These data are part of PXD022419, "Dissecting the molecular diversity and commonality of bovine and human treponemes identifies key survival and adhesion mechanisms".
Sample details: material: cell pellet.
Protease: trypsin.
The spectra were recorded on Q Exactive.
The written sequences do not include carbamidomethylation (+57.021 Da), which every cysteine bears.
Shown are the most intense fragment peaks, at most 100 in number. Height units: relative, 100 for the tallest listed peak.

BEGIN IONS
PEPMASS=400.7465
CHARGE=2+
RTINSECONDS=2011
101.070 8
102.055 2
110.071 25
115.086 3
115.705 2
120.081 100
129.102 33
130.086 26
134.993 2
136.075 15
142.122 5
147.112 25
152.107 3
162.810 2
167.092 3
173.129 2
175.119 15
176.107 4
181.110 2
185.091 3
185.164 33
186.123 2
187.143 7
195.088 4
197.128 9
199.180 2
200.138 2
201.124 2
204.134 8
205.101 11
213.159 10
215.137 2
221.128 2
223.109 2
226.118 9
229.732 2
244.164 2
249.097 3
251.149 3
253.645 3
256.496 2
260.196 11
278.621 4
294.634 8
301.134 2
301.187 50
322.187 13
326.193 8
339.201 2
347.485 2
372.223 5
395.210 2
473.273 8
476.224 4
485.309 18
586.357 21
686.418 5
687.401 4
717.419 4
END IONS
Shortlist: {"TLITQPK": "99%"}
Calculated monoisotopic mass: 799.4804 Da
Precursor mass error: -2.4 ppm
Intensity explained: 26%
Protein match: Thiamine transport system ATP-binding protein (SAMN04487775_11140, A0A1I3MY20)
Order not shown by the fragments: T1-L2
Annotated peaks: {"y1-H2O": 129.102, "y1-NH3": 130.086, "y1": 147.112, "y5": 586.357, "b2-H2O": 197.128, "immonium Q": 101.070, "y4": 473.273, "a2": 187.143, "y3": 372.223, "b2": 215.137, "y2": 244.164}